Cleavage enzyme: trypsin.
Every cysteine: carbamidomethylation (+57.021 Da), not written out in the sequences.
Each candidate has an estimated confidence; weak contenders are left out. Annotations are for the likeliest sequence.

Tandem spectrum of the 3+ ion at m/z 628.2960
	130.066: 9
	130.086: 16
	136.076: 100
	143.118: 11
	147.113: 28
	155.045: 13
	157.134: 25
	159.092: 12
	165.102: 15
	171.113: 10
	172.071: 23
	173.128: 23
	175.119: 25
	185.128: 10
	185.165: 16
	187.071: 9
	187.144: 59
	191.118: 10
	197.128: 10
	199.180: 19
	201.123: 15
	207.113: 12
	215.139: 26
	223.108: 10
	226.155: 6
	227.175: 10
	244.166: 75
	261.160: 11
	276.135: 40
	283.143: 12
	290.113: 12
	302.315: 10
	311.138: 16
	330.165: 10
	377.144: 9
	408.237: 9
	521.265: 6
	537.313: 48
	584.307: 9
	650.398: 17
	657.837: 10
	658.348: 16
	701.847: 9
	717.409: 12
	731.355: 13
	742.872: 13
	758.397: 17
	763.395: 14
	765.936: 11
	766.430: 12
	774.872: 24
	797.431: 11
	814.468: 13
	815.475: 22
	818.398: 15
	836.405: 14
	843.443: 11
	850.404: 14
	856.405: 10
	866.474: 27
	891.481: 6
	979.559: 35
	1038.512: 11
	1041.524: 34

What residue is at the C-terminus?
It is lysine (K).

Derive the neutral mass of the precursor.
First m/z − 1.00728, then × 3: 1881.866 Da.

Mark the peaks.
y1 147.113
y2 244.166
y6 763.395
y7 891.481
y9²⁺ 584.307
y10²⁺ 657.837
y11²⁺ 731.355
y12²⁺ 774.872
y13²⁺ 856.405
b2 172.071
y1-NH3 130.086
y2-H2O 226.155
y12-CH4SO²⁺ 742.872
b2-NH3 155.045
immonium Y 136.076

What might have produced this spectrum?
GNYSM(ox)FFEKYEQVPK (confidence 0.99)

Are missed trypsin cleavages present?
Yes, 1; the enzyme did not cut after K9.

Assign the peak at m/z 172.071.
m/z 172.071 corresponds to b2, i.e. the first 2 residues (GN), charge 1+.

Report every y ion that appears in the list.
y1, y2, y6, y7, y9, y10, y11, y12 and y13.